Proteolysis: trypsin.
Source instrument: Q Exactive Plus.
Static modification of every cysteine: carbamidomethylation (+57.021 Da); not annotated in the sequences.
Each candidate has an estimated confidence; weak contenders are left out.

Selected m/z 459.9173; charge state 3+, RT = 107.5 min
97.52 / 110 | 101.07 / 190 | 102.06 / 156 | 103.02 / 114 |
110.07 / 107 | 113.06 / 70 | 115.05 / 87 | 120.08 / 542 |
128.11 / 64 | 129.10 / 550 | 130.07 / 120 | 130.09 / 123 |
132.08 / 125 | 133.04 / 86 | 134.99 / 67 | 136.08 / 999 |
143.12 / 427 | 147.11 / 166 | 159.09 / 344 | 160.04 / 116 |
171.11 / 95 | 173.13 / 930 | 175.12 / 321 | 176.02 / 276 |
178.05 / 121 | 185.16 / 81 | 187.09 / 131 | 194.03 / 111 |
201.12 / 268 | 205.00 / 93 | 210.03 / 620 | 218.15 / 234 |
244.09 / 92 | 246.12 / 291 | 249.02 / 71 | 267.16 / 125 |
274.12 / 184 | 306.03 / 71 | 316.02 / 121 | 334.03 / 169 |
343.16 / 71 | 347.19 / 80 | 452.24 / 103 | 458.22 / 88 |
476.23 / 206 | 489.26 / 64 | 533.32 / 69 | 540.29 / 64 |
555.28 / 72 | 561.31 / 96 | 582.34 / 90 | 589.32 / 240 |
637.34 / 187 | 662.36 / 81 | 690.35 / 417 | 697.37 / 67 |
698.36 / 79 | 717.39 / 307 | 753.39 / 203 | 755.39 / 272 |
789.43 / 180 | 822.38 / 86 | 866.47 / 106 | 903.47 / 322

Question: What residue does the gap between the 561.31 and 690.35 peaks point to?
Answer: Taking the difference yields 129.04, in agreement with glutamate (E), residue mass 129.04.

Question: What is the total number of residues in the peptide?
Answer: It has 12 residues.

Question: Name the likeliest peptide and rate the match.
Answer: SLRGFEVIEEAK
Match probability: 99%

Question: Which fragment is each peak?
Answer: 102.06 -> E immonium, 120.08 -> F immonium, 129.10 -> y1-H2O+, 130.09 -> y1-NH3+, 147.11 -> y1+, 173.13 -> a2+, 201.12 -> b2+, 218.15 -> y2+, 347.19 -> y3+, 458.22 -> y4-H2O+, 476.23 -> y4+, 533.32 -> a5+, 561.31 -> b5+, 589.32 -> y5+, 637.34 -> y11-NH3++, 662.36 -> a6+, 690.35 -> b6+, 789.43 -> b7+